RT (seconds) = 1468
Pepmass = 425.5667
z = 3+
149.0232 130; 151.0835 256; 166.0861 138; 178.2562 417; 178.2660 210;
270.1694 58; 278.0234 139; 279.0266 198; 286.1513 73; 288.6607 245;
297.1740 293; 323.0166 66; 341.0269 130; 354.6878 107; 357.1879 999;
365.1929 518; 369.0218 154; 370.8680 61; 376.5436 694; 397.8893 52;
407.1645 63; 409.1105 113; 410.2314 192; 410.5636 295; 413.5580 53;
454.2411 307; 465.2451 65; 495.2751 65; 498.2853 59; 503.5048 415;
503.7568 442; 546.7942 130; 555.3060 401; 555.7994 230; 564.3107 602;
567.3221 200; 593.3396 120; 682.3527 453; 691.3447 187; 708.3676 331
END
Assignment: REAPIDKKGNF
Est. probability: 99%
Modified residues: none | Theoretical neutral mass: 1273.6779 Da | Matched intensity: 43% | Bond coverage: 8 of 10 | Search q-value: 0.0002
Annotation: 166.0861 = y(1), 286.1513 = b(2), 288.6607 = y(5)-NH3^2, 297.1740 = y(5)^2, 354.6878 = y(6)^2, 357.1879 = b(3), 454.2411 = b(4), 465.2451 = y(4), 495.2751 = y(9)^2, 498.2853 = b(9)^2, 546.7942 = b(10)-NH3^2, 555.3060 = b(10)^2, 567.3221 = b(5), 593.3396 = y(5), 682.3527 = b(6), 691.3447 = y(6)-NH3, 708.3676 = y(6)

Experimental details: The sample was sourced from Homo sapiens. Conditions of this sample: material: brain tumor tissue; clinical group: medulloblastoma; extract: HLA class I immunoprecipitation (W6/32). No protease was added before measurement. Peptides were fragmented with CID and the spectra were recorded on Orbitrap Fusion Lumos.